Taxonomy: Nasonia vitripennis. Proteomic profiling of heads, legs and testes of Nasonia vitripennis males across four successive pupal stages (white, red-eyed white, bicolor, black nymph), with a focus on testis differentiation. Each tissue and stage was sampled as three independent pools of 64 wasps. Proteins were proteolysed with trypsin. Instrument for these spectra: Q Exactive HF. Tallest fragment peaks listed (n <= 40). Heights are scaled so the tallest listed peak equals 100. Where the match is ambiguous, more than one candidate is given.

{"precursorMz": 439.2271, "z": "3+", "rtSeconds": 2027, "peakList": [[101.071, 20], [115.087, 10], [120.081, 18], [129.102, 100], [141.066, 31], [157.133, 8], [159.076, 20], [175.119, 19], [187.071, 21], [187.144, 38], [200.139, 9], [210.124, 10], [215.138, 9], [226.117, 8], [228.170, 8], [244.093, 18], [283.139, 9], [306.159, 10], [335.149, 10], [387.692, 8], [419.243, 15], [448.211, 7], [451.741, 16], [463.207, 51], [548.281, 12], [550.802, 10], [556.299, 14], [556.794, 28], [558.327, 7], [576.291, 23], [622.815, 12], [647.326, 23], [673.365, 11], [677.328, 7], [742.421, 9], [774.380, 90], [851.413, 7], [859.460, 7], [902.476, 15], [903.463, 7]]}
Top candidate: ADQVKPEELMR, probability 0.99
Modified residues: none | Formula: C55H94N16O19S | Monoisotopic mass: 1314.6602 Da | Mass error: -0.5 ppm | Share of listed intensity explained: 42% | Bonds covered: 9 of 10 | Observed mass: 1314.659 Da | Residues whose order the peaks leave open: Q3-V4
Assignments:
101.071,immonium Q
159.076,a2
175.119,y1
187.071,b2
210.124,y3^2
306.159,y2
387.692,y6^2
419.243,y3
451.741,y7^2
548.281,y4
556.299,y9-H2O^2
556.794,y9-NH3^2
622.815,y10^2
677.328,y5
774.380,y6
902.476,y7